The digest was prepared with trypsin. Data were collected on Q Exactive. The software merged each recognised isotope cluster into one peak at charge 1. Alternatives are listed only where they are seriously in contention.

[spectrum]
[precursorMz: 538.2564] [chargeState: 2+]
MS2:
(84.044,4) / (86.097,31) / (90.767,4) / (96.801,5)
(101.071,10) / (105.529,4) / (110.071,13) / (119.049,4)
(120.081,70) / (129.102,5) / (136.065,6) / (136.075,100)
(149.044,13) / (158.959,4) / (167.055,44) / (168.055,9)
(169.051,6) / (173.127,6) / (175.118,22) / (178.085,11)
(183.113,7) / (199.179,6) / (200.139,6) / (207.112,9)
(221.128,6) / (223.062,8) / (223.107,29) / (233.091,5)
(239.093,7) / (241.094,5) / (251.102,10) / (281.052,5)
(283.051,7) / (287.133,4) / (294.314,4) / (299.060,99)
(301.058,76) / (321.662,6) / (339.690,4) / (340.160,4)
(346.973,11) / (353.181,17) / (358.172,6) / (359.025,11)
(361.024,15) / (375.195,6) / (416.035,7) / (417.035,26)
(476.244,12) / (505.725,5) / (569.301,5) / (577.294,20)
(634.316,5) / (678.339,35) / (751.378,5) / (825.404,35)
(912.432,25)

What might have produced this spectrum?
  YSFTTTAER - 99%

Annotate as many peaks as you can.
136.075 imm(Y)
120.081 imm(F)
825.404 y7+
678.339 y6+
223.107 a2+
912.432 y8+
175.118 y1+
577.294 y5+
476.244 y4+
251.102 b2+
375.195 y3+
358.172 y3-NH3+
233.091 b2-H2O+
84.044 imm(E-H2O)
287.133 y2-NH3+

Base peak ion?
m/z 136.075 represents imm(Y), namely the immonium ion of tyrosine.

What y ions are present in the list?
y1, y3, y4, y5, y6, y7 and y8.